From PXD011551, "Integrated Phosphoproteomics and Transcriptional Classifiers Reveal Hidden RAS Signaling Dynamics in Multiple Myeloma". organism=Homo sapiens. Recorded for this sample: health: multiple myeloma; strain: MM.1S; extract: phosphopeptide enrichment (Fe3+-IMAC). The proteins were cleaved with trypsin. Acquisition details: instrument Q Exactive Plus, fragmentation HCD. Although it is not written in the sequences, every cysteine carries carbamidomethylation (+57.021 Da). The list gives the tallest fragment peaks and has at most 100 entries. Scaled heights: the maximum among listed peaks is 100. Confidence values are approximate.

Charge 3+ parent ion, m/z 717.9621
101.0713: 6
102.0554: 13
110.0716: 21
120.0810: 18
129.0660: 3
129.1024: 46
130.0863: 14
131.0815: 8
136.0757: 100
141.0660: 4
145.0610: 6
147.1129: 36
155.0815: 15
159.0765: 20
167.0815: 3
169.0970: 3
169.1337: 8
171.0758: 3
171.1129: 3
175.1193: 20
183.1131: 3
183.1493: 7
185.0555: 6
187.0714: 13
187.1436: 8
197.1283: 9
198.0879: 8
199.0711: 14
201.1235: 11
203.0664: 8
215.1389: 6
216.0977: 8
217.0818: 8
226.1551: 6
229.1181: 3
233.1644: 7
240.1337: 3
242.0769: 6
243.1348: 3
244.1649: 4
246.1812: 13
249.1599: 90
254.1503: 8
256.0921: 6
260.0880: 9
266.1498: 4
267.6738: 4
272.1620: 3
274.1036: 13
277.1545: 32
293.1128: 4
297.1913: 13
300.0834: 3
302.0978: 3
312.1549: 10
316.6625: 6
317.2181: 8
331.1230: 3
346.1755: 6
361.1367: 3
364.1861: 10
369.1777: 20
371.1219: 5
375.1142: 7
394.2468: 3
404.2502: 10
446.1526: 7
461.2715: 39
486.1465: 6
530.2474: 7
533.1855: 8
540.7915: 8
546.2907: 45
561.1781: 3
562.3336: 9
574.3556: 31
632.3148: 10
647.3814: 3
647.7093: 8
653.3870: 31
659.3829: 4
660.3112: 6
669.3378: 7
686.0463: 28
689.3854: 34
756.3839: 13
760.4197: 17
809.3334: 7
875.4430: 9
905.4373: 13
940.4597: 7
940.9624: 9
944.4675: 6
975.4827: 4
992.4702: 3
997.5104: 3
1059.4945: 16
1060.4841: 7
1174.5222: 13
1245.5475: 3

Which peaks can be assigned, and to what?
136.0757 imm. Y, 249.1599 a2, 129.1024 y1-H2O, 461.2715 y5, 147.1129 y1, 689.3854 y7, 277.1545 b2, 574.3556 y6, 159.0765 internal SA, 760.4197 y8, 1059.4945 y11-H3PO4, 130.0863 y1-NH3, 274.1036 internal SAD, 246.1812 y2, 1174.5222 y12-H3PO4, 187.0714 internal AD, 201.1235 internal LS, 364.1861 b3, 404.2502 y4, 875.4430 y9, 260.0880 internal DSG, 317.2181 y3, 203.0664 internal DS, 131.0815 internal SA-CO, 254.1503 internal LSA-H2O, 216.0977 internal GSA, 198.0879 internal GSA-H2O, 809.3334 b8, 530.2474 y11-H3PO4²⁺, 375.1142 internal DSGD, 185.0555 internal DS-H2O, 346.1755 b3-H2O, 242.0769 internal DSG-H2O, 256.0921 internal SAD-H2O, 944.4675 y10-H3PO4, 145.0610 internal SG, 141.0660 internal SA-H2O, 361.1367 internal SADS, 1245.5475 y13-H3PO4, 229.1181 internal DL, 272.1620 internal LSA, 331.1230 internal ADSG, 302.0978 internal DAD, 171.1129 internal LG, 183.1131 internal LS-H2O

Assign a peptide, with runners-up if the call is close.
YLSADSGDADDS[Phospho]DADLGSAVK
Confidence in the match: 0.99

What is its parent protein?
Transcription termination factor 1 (TTF1, Q15361), residues 476 to 496.